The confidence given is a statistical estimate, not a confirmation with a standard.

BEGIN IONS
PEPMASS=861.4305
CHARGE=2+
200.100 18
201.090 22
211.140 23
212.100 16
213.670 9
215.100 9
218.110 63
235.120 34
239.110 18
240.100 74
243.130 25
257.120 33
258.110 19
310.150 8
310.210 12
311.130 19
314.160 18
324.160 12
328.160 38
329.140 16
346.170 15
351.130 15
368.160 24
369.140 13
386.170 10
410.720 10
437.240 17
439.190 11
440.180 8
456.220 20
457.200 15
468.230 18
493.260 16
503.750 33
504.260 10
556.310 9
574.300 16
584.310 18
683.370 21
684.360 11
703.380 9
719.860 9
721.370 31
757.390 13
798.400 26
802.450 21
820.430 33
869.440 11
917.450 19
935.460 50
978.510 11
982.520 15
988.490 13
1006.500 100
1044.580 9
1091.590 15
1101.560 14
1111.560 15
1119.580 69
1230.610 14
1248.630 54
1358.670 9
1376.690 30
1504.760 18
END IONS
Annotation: y2-NH3+ 201.090, int VD 215.100, y2+ 218.110, b2+ 235.120, int EQ 258.110, b3-H2O+ 314.160, y3-H2O+ 328.160, y3-NH3+ 329.140, y3+ 346.170, b7++ 410.720, int PPEL 437.240, y4-H2O+ 456.220, y4-NH3+ 457.200, b8++ 468.230, b9++ 503.750, b5+ 574.300, int PPELF 584.310, int PPELFV 683.370, b6+ 721.370, b7+ 820.430, b8-H2O+ 917.450, b8+ 935.460, b9-H2O+ 988.490, b9+ 1006.500, a10+ 1091.590, b10-H2O+ 1101.560, b10+ 1119.580, b11-H2O+ 1230.610, b11+ 1248.630, b12-H2O+ 1358.670, b12+ 1376.690, b13+ 1504.760
Best candidate: HPPELFVDALEQQAQ, confident
PTMs: none; Monoisotopic mass: 1720.8420 Da; Share of listed intensity explained: 62%; Bond coverage: 10 of 14; Protein match: Long-chain fatty acid transport protein 5 (Slc27a5, Q9ES38); Taxon: Rattus norvegicus; Neutral mass: 1720.846 Da; Specificity: one end was not made by the enzyme; Residues whose order the peaks leave open: H1-P2, P3-L5, A14-Q15

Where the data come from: The sample analysed here came from Rattus norvegicus. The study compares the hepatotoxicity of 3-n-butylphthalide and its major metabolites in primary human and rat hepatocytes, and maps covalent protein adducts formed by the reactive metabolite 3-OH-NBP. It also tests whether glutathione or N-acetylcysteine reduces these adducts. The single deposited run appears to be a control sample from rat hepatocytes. Primary rat hepatocyte proteins digested and analysed by LC-MS/MS on a Q Exactive HF-X to identify 3-OH-NBP-modified Cys, Lys and Ser sites. The digest was prepared with trypsin. Instrument for these spectra: Q Exactive HF-X.